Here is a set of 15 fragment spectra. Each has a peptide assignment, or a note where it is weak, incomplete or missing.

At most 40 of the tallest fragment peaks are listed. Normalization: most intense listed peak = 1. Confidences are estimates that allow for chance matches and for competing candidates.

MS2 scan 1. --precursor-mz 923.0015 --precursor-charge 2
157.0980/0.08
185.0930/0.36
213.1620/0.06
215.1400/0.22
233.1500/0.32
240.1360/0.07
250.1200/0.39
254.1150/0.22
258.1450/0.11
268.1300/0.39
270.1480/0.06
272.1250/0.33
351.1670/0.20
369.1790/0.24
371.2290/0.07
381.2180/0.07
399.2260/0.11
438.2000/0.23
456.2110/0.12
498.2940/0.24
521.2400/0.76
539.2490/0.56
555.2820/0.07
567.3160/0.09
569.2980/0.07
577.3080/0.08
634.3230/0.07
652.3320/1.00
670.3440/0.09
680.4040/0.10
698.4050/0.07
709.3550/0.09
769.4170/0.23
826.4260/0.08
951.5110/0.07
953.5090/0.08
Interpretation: (+27.99)-GVSPSTIVSIADSISAVLT
ID confidence: 40%
Observed mass: 1843.988 Da
Ions assigned: 652.3320: b(7)-H2O, 539.2490: b(6)-H2O, 185.0930: b(2), 272.1250: b(3), 233.1500: y(2), 369.1790: b(4), 498.2940: internal PSTIV, 769.4170: b(8), 438.2000: b(5)-H2O, 254.1150: b(3)-H2O, 215.1400: y(2)-H2O, 351.1670: b(4)-H2O, 456.2110: b(5), 258.1450: internal SAV, 399.2260: internal PSTI, 670.3440: b(7), 157.0980: a(2), 951.5110: b(10)-H2O, 240.1360: internal SAV-H2O, 371.2290: internal VSIA, 213.1620: internal IV

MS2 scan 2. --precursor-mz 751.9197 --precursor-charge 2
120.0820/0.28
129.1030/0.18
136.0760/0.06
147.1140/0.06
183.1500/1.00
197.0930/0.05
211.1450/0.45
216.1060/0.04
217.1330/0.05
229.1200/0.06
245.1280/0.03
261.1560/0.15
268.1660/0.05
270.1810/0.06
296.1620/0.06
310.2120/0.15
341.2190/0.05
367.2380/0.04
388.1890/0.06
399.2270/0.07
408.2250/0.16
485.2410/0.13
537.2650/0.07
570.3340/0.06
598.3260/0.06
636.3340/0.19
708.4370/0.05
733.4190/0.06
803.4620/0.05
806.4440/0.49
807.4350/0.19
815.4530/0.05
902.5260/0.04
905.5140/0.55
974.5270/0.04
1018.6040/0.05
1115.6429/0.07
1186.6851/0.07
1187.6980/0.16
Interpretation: (-18.01)-EYLPIVGLVEFNK
ID confidence: 70%
Observed mass: 1501.825 Da
Ions assigned: 183.1500: internal LP-CO, 905.5140: y(8), 806.4440: y(7), 211.1450: internal LP, 120.0820: immonium F, 636.3340: y(5), 129.1030: y(1)-H2O, 408.2250: y(3), 261.1560: y(2), 310.2120: internal PIV, 485.2410: b(4), 537.2650: y(4), 399.2270: internal GLVE, 1115.6429: y(10), 147.1140: y(1), 598.3260: b(5), 229.1200: internal VE, 570.3340: a(5), 388.1890: b(3), 136.0760: immonium Y, 270.1810: internal IVG, 1018.6040: y(9), 367.2380: internal PIVG

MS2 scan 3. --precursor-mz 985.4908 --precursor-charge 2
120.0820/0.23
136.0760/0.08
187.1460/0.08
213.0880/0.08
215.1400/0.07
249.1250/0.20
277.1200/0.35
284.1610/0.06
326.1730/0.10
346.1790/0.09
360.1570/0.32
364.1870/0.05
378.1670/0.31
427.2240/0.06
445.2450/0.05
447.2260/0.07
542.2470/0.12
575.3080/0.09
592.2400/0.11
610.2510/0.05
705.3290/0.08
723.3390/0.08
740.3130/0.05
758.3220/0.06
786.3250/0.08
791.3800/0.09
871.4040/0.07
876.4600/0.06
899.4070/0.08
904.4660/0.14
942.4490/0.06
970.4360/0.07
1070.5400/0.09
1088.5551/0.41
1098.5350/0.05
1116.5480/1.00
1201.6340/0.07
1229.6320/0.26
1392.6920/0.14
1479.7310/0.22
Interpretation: FETLSYLPDLTDS(+27.99)ELAK
ID confidence: 85%
Chemical formula: C89H136N18O32
Cleavages seen: 9 of 16
Observed mass: 1968.967 Da
Order taken from the database: F1-E2, P8-D9, T11-D12, S13-K17
Ions assigned: 1116.5480: y(10), 277.1200: b(2), 360.1570: b(3)-H2O, 378.1670: b(3), 1229.6320: y(11), 120.0820: immonium F, 1479.7310: y(13), 249.1250: a(2), 904.4660: y(8), 1392.6920: y(12), 542.2470: internal PDLTD, 326.1730: internal LPD, 791.3800: y(7), 346.1790: internal LSY-H2O, 575.3080: y(5), 723.3390: b(6)-H2O, 213.0880: internal PD, 136.0760: immonium Y, 187.1460: internal TL-CO, 215.1400: internal TL, 427.2240: internal PDLT, 364.1870: internal LSY, 1098.5350: y(10)-H2O

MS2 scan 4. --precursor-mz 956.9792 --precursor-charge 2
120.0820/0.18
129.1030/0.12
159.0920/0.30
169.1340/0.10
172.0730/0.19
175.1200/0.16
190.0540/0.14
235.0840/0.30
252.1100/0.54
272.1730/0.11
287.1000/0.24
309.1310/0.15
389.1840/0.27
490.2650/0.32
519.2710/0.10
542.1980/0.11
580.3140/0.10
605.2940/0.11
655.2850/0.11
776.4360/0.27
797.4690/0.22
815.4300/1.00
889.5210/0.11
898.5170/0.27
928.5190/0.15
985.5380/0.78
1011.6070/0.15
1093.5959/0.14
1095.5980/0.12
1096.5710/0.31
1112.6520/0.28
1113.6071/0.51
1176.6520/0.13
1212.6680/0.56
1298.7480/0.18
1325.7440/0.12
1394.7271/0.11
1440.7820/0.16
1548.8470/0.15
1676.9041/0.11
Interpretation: NGDWS(+27.99)IVQGLPIDEVSR
ID confidence: 90%
Chemical formula: C83H129N23O29
Cleavages seen: 12 of 16
Observed mass: 1911.944 Da
Order taken from the database: N1-G2, P11-I12, E14-S16
Ions assigned: 815.4300: y(7), 985.5380: y(9), 1212.6680: y(11), 1113.6071: y(10), 490.2650: y(4), 1096.5710: y(10)-NH3, 159.0920: immonium W, 287.1000: b(3), 172.0730: b(2), 1440.7820: y(13), 175.1200: y(1), 928.5190: y(8), 1095.5980: y(10)-H2O, 1325.7440: y(12), 605.2940: y(5)

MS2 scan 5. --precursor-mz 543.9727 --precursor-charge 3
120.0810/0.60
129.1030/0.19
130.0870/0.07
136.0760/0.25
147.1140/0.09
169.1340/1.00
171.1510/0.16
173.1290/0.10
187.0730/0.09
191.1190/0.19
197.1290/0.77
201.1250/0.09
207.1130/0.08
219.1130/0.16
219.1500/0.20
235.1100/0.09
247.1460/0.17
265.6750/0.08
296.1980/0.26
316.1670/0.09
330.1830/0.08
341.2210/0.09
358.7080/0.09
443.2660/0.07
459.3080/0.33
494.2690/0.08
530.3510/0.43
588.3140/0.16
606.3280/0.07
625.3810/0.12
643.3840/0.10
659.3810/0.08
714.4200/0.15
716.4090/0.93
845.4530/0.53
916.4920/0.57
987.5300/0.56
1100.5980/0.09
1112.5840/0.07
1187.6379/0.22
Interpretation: PVVFSLAAEGEAGVRK
ID confidence: 99%
Chemical formula: C73H120N20O22
Cleavages seen: 12 of 15
Observed mass: 1628.896 Da
Order taken from the database: P1-V2, G13-R15
Ions assigned: 169.1340: a(2), 716.4090: y(7), 197.1290: b(2), 120.0810: immonium F, 916.4920: y(9), 987.5300: y(10), 845.4530: y(8), 530.3510: y(5), 459.3080: y(4), 296.1980: b(3), 1187.6379: y(12), 219.1500: internal VF-CO, 129.1030: y(1)-H2O, 247.1460: internal VF, 714.4200: b(7), 625.3810: b(6)-H2O, 173.1290: internal SL-CO, 643.3840: b(6), 187.0730: internal EG, 358.7080: y(7)^2, 147.1140: y(1), 1100.5980: y(11), 201.1250: internal SL, 235.1100: internal FS, 265.6750: y(5)^2, 659.3810: y(6), 494.2690: y(10)^2, 207.1130: internal FS-CO, 130.0870: y(1)-NH3, 443.2660: b(4)

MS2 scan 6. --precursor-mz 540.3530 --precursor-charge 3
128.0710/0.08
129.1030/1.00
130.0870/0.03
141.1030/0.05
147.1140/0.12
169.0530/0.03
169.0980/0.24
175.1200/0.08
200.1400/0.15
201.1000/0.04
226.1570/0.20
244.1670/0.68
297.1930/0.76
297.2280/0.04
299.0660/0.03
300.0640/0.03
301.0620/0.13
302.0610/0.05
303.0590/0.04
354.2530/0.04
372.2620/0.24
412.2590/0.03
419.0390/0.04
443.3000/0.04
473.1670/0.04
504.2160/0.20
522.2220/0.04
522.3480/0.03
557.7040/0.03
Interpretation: KPKPAAKAAAVAKPLR selected as M+2
ID confidence: 25%
Observed mass: 1618.037 Da (M+2 peak)
Ions assigned: 297.1930: b(6)^2, 226.1570: b(2), 175.1200: y(1), 354.2530: b(3), 522.3480: b(5)

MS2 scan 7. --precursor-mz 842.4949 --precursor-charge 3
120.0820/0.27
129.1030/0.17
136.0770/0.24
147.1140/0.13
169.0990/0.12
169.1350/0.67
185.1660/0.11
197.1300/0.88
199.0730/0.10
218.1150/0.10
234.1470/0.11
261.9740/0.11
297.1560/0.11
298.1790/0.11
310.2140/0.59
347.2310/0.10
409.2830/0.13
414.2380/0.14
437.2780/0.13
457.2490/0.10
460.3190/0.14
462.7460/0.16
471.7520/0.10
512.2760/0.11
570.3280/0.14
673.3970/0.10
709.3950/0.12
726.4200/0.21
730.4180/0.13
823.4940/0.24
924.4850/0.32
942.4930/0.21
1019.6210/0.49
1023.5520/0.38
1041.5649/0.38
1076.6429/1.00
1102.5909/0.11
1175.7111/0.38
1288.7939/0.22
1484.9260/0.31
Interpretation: EAK(+57.02)ALGVDTVPVLVGPVSYLLLSK
ID confidence: 55%
Other candidates: (+57.02)-EAKALGVDTVPVLVGPVSYLLLSK [10%]; E(+57.02)AKALGVDTVPVLVGPVSYLLLSK [5%]
The site of the modification is ambiguous.
Observed mass: 2524.463 Da
Ions assigned, assuming the first: 1076.6429: y(10), 197.1300: internal VP, 169.1350: internal VP-CO, 310.2140: internal PVL, 1019.6210: y(9), 1041.5649: b(10), 1175.7111: y(11), 1023.5520: b(10)-H2O, 924.4850: b(9)-H2O, 1484.9260: y(14), 136.0770: immonium Y, 823.4940: y(7), 1288.7939: y(12), 726.4200: b(7), 942.4930: b(9), 129.1030: y(1)-H2O, 462.7460: b(9)-H2O^2, 460.3190: y(4), 570.3280: b(5), 409.2830: internal VPVL, 147.1140: y(1), 709.3950: b(7)-NH3, 298.1790: internal TVP, 512.2760: b(10)-H2O^2, 234.1470: y(2), 471.7520: b(9)^2, 673.3970: internal PVSYLL, 347.2310: y(3), 457.2490: b(4)

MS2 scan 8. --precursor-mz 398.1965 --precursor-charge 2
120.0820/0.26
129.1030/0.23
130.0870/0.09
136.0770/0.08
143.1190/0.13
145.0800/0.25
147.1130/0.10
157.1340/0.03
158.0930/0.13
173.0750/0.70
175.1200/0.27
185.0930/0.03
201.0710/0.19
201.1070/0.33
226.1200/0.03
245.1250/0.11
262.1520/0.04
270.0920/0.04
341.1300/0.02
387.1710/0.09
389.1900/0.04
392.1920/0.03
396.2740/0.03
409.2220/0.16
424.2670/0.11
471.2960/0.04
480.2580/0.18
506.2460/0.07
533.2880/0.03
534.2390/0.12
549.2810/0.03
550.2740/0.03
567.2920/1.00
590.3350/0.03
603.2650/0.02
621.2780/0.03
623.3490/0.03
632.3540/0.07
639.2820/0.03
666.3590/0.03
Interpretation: unassigned
Observed mass: 794.378 Da

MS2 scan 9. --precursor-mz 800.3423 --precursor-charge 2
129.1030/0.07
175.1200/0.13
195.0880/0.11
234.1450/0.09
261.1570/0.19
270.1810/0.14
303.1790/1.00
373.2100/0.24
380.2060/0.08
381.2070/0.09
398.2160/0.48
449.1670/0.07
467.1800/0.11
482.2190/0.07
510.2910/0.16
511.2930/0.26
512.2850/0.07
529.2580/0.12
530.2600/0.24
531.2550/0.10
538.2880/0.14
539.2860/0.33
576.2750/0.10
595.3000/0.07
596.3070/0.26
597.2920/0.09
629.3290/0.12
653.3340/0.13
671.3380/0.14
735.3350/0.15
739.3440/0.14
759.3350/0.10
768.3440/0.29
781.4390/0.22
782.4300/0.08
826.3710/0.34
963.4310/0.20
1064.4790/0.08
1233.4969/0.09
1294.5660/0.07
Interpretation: GTM(+15.99)TT(+27.99)THSYTGDQR
ID confidence: 40%
Other candidates: GTM(+15.99)T(+27.99)TTHSYTGDQR [40%]; (+27.99)-GTM(+15.99)TTTHSYTGDQR [10%]
The site of the modification is ambiguous.
Observed mass: 1598.670 Da
Ions assigned, assuming the first: 303.1790: y(2), 826.3710: y(7), 768.3440: prec-CH4SO^2, 963.4310: y(8), 739.3440: y(6), 175.1200: y(1), 576.2750: y(5), 1064.4790: y(9), 1294.5660: y(11), 482.2190: y(8)^2

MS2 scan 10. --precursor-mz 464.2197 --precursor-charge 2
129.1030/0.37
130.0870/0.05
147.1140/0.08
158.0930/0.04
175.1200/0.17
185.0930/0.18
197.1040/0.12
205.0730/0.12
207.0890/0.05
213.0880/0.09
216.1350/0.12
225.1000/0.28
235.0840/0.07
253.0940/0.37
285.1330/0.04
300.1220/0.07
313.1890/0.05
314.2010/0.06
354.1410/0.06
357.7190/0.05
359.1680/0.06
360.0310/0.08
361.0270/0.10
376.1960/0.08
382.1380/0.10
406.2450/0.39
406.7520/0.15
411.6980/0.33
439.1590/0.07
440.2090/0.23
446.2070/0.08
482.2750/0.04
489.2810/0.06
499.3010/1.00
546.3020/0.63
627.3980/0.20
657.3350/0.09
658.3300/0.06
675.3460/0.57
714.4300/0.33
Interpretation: (+27.99)-SHEGINSR
ID confidence: 50%
Other candidates: S(+27.99)HEGINSR [40%]
The site of the modification is ambiguous.
Observed mass: 926.425 Da
Ions assigned, assuming the first: 546.3020: y(5), 675.3460: y(6), 253.0940: b(2), 225.1000: a(2), 175.1200: y(1), 382.1380: b(3), 657.3350: y(6)-H2O, 376.1960: y(3), 439.1590: b(4), 235.0840: b(2)-H2O, 489.2810: y(4), 359.1680: y(3)-NH3, 354.1410: a(3), 158.0930: y(1)-NH3

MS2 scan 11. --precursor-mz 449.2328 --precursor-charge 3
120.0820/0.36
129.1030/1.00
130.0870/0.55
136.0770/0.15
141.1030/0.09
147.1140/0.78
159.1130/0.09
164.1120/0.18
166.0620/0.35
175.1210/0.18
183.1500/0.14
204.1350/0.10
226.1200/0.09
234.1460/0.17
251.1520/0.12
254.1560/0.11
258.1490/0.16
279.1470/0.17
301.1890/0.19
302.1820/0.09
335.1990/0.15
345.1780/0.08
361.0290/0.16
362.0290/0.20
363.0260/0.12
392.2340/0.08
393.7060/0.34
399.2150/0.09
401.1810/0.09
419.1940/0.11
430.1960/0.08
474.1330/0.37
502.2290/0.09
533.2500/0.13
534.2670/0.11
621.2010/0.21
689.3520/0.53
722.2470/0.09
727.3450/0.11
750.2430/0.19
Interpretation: (+27.99)-HLIYQHQHNK
ID confidence: 30%
Observed mass: 1344.677 Da
Ions assigned: 129.1030: y(1)-H2O, 147.1140: y(1), 130.0870: y(1)-NH3, 166.0620: b(1), 279.1470: b(2), 136.0770: immonium Y, 251.1520: a(2), 392.2340: b(3)

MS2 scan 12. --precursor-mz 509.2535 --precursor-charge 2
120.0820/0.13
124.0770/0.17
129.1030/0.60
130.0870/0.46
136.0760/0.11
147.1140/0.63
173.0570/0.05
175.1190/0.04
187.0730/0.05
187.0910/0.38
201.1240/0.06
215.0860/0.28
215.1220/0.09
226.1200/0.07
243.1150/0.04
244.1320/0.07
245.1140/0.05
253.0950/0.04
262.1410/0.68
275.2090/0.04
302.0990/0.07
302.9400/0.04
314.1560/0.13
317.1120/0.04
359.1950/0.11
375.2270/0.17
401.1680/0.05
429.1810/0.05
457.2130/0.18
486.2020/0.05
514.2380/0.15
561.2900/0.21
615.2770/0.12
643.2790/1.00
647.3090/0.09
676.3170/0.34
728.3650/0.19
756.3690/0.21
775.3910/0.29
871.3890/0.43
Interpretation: none found
Observed mass: 1016.492 Da

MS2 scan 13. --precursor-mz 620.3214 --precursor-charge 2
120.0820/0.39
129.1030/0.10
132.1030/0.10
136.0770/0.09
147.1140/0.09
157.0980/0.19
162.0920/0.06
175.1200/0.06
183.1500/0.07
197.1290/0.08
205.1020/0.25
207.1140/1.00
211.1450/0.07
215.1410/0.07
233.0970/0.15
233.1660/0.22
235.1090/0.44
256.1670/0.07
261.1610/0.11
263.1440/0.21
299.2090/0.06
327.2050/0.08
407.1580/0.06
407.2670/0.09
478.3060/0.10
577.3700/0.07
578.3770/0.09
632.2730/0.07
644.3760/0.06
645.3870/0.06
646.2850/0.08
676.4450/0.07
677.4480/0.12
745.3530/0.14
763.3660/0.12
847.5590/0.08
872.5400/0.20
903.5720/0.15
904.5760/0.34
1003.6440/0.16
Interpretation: IFGSDGSVITML
ID confidence: 85%
Chemical formula: C55H90N12O18S
Cleavages seen: 4 of 11
Observed mass: 1238.628 Da
Peptide ends: one end was not made by the enzyme
Order taken from the database: I1-F2, G3-V8, I9-T10
Ions assigned: 120.0820: immonium F, 233.1660: a(2), 263.1440: y(2), 745.3530: b(8)-H2O, 763.3660: b(8), 261.1610: b(2), 132.1030: y(1), 646.2850: b(7)-H2O, 407.1580: internal FGSD

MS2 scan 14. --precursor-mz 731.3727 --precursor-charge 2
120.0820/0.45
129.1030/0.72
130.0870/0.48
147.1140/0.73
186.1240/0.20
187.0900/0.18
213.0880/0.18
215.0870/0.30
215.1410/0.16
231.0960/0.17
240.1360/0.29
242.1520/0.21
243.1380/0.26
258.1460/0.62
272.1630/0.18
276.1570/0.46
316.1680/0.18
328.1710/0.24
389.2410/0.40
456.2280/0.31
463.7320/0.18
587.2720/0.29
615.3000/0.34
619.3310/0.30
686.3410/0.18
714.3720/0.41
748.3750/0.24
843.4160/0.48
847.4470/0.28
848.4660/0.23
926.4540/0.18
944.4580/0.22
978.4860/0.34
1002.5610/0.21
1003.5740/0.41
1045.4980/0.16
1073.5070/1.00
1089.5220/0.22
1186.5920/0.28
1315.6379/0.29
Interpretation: not identified
Observed mass: 1460.731 Da

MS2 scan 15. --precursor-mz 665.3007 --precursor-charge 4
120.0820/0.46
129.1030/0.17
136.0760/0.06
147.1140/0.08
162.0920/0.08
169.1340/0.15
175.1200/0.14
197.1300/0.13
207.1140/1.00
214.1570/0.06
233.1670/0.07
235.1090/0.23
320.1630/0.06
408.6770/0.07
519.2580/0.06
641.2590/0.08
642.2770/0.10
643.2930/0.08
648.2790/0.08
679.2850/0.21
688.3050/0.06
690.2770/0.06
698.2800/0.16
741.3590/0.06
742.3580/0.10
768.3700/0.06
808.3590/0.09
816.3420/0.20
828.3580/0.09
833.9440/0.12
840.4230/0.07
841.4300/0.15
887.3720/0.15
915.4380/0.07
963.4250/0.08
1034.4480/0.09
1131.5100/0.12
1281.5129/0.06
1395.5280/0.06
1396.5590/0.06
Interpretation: SFATSTHNGVFINSC(+57.02)FAHC(+57.02)QSER selected as M+1
ID confidence: 99%
Chemical formula: C112H165N35O37S2
Cleavages seen: 13 of 22
Observed mass: 2657.174 Da (M+1 peak)
Order taken from the database: A3-T6, N8-V10, F11-I12, S14-C15, Q20-E22
Ions assigned: 207.1140: a(2), 120.0820: immonium F, 235.1090: b(2), 679.2850: y(5), 816.3420: y(6), 698.2800: y(11)^2, 887.3720: y(7), 175.1200: y(1), 828.3580: y(13)^2, 808.3590: y(21)^3, 1034.4480: y(8), 963.4250: y(16)^2, 643.2930: y(22)^4, 641.2590: y(10)^2, 408.6770: y(6)^2, 1281.5129: y(10), 688.3050: y(17)^3, 519.2580: y(4), 320.1630: internal FAT

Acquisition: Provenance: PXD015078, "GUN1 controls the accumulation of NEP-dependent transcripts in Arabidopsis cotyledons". Origin (species): Arabidopsis thaliana. Digest: trypsin. Note that the instrument was Q Exactive.